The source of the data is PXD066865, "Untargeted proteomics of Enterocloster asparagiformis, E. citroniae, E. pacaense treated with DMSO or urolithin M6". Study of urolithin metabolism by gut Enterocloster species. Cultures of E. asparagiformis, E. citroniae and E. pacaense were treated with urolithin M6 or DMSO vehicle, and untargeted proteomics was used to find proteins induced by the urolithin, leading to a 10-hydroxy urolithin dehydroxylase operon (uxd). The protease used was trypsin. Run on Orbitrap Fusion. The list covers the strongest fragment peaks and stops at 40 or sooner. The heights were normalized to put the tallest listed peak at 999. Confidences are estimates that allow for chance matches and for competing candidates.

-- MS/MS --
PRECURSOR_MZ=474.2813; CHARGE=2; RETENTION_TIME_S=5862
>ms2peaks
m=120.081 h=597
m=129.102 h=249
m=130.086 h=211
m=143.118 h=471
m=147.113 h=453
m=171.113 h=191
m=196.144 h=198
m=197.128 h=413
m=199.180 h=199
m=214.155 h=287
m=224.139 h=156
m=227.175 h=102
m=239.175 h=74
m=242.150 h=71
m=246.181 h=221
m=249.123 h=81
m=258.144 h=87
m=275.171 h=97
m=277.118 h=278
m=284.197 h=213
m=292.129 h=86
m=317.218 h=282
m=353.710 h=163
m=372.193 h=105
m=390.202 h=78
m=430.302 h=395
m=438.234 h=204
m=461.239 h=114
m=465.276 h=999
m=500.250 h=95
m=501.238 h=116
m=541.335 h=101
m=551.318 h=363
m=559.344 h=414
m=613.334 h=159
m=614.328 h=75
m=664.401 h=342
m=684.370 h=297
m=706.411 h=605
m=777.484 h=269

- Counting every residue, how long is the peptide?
  8 residues in total.

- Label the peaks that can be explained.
    147.113 y1 +K
  246.181 y2 +V
  317.218 y3 +A
  430.302 y4 +L
  559.344 y5 +E
  706.411 y6 +F
  353.710 y6^2
  242.150 b2 +QL
  129.102 y1-H2O
  130.086 y1-NH3
  541.335 y5-H2O
  224.139 b2-H2O
  372.193 b3-NH3
  500.250 b4-H2O
  501.238 b4-NH3
  613.334 b5-H2O
  684.370 b6-H2O
  214.155 a2
  465.276 prec-H2O^2
  143.118 int. AV-CO
  171.113 int. AV
  249.123 int. FE-CO
  277.118 int. FE
  284.197 int. LAV
  390.202 int. LFE
  461.239 int. FELA
  120.081 imm F

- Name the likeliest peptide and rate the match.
  QLFELAVK
How sure: firm
Alternatives: none in contention

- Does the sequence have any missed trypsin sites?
  Zero missed sites.